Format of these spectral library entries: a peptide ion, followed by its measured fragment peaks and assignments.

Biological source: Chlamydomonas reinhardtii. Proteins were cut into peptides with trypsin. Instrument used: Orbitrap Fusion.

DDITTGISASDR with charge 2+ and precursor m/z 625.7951
Mz=907.448 rel=100 annotation=y9
Mz=806.399 rel=92 annotation=y8
Mz=705.348 rel=65 annotation=y7
Mz=535.244 rel=62 annotation=y5
Mz=120.081 rel=61
Mz=175.119 rel=54 annotation=y1
Mz=129.102 rel=28
Mz=991.464 rel=26
Mz=233.165 rel=23
Mz=295.116 rel=15
Mz=491.244 rel=15
Mz=201.123 rel=13 annotation=internal-IS
Mz=648.322 rel=13 annotation=y6
Mz=147.112 rel=13
Confidence: 99%

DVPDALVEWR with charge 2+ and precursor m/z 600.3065
Mz=493.258 rel=100 annotation=y8++
Mz=985.511 rel=49 annotation=y8
Mz=187.108 rel=49 annotation=a2
Mz=773.430 rel=45 annotation=y6
Mz=888.456 rel=41 annotation=y7
Mz=589.309 rel=36 annotation=y4
Mz=284.123 rel=30 annotation=internal-PDA
Mz=702.393 rel=29 annotation=y5
Mz=213.087 rel=28 annotation=internal-PD
Mz=361.198 rel=25 annotation=y2
Mz=490.240 rel=16 annotation=y3
Mz=274.092 rel=13
Mz=185.092 rel=12 annotation=internal-PD-CO
Mz=173.476 rel=11
Mz=175.119 rel=9 annotation=y1
Mz=351.202 rel=9
Mz=215.102 rel=9 annotation=b2
Mz=397.208 rel=9 annotation=internal-PDAL
Mz=369.213 rel=8
Mz=152.057 rel=8
Mz=496.277 rel=8 annotation=internal-PDALV
Mz=136.062 rel=8
Mz=344.171 rel=7 annotation=y2-NH3
Mz=292.102 rel=6
Mz=597.729 rel=6
Mz=466.369 rel=6
Mz=1042.922 rel=5
Mz=196.886 rel=5
Mz=298.214 rel=5
Mz=611.930 rel=5
Mz=436.083 rel=5
Mz=529.894 rel=5
Mz=1005.716 rel=5
Mz=687.649 rel=5
Mz=1125.929 rel=5
Mz=175.727 rel=5
Mz=1209.550 rel=5
Mz=347.053 rel=5
Mz=760.418 rel=5
Mz=345.522 rel=5
Mz=1038.106 rel=5
Mz=362.007 rel=5
Mz=834.885 rel=5
Mz=914.621 rel=5
Mz=614.921 rel=5
Mz=370.751 rel=5
Mz=1151.788 rel=5
Mz=267.842 rel=5
Mz=593.036 rel=5
Mz=174.651 rel=5
Mz=464.630 rel=5
Mz=344.137 rel=5
Mz=288.514 rel=5
Mz=547.989 rel=5
Mz=198.939 rel=5
Mz=694.251 rel=5
Mz=150.334 rel=5
Mz=526.823 rel=5
Mz=1058.392 rel=5
Mz=428.575 rel=5
Mz=941.388 rel=5
Mz=316.589 rel=5
Mz=209.188 rel=5
Mz=951.301 rel=5
Confidence: 99%

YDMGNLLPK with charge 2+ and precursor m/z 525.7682
Mz=136.076 rel=100 annotation=Y immonium
Mz=244.166 rel=56 annotation=y2
Mz=772.439 rel=40 annotation=y7
Mz=279.097 rel=38 annotation=b2
Mz=887.466 rel=31 annotation=y8
Mz=251.102 rel=29 annotation=a2
Mz=641.398 rel=22 annotation=y6
Mz=233.092 rel=20
Mz=147.113 rel=14 annotation=y1
Mz=416.196 rel=13 annotation=internal-MGNL
Mz=357.249 rel=12 annotation=y3
Mz=120.081 rel=10
Mz=483.263 rel=9
Mz=474.275 rel=9
Mz=581.201 rel=9 annotation=b5
Mz=878.043 rel=9
Mz=322.091 rel=9
Mz=610.651 rel=9
Mz=753.064 rel=8
Mz=342.180 rel=8
Mz=285.156 rel=8 annotation=internal-GNL
Mz=944.670 rel=8
Mz=238.897 rel=8
Mz=226.155 rel=8 annotation=y2-H2O
Mz=505.360 rel=8
Mz=845.245 rel=8
Mz=372.632 rel=8
Mz=625.798 rel=8
Mz=172.830 rel=8
Mz=772.196 rel=8
Mz=381.052 rel=8
Mz=968.131 rel=8
Mz=881.290 rel=8
Mz=940.915 rel=8
Mz=445.444 rel=8
Mz=275.171 rel=8
Mz=504.962 rel=8
Mz=617.506 rel=8
Mz=326.974 rel=8
Mz=693.220 rel=8
Mz=613.234 rel=7
Mz=187.144 rel=7
Mz=731.237 rel=7
Mz=312.047 rel=7
Mz=742.747 rel=7
Mz=425.417 rel=7
Mz=321.928 rel=7
Mz=260.035 rel=7
Mz=181.638 rel=7
Mz=247.810 rel=7
Mz=500.421 rel=7
Mz=238.543 rel=7
Mz=865.567 rel=7
Mz=465.645 rel=7
Mz=485.138 rel=7
Mz=1061.885 rel=7
Mz=305.695 rel=7
Mz=315.816 rel=7
Mz=961.280 rel=7
Mz=260.861 rel=7
Mz=226.104 rel=7
Mz=376.816 rel=7
Mz=285.677 rel=6
Mz=403.022 rel=6
Confidence: 99%